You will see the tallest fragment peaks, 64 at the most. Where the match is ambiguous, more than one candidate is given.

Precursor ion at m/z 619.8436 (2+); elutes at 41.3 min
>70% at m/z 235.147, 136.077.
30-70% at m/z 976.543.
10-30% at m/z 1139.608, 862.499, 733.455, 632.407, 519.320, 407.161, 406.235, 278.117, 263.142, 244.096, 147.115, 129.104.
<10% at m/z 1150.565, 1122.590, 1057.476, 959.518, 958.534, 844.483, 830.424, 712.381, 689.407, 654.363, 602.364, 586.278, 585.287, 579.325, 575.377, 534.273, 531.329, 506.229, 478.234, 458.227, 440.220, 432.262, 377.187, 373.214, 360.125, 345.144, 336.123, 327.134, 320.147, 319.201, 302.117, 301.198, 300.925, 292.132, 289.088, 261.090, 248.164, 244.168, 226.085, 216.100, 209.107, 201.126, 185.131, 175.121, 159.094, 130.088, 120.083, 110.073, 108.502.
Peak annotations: y1 +K at 147.12; y2 +T at 248.16; y3 +A at 319.20; y4 +S at 406.24; y5 +L at 519.32; y6 +I at 632.41; y7 +T at 733.46; y8 +E at 862.50; y9 +N at 976.54; y10 +Y at 1139.61; b2 +VY at 263.14; b3 +N at 377.19; b4 +E at 506.23; y1-H2O at 129.10; y1-NH3 at 130.09; y8-H2O at 844.48; y9-H2O at 958.53; y9-NH3 at 959.52; y10-NH3 at 1122.59; a2 at 235.15; a4 at 478.23; LS internal at 201.13; NE-CO internal at 216.10; NE-H2O internal at 226.09; NE internal at 244.10; YN internal at 278.12; NET-H2O internal at 327.13; NET internal at 345.14; LSAT internal at 373.21; YNE internal at 407.16; NETI internal at 458.23; imm(Y) at 136.08
Candidate: VYNETILSATK
How sure: confident
Modified residues: none | Formula: C55H91N13O19 | Calculated monoisotopic mass: 1237.6554 Da | Matched intensity: 82% | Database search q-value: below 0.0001 | Precursor neutral mass: 1237.673 Da | Residues the ladder does not order: none

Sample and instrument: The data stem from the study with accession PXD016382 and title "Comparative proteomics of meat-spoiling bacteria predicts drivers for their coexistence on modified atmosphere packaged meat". Conditions of this sample: material: bacterial cells; medium: meat simulation medium; time: exponential growth phase. Proteins were digested with trypsin. MS instrument: Q Exactive HF-X | fragmentation: HCD.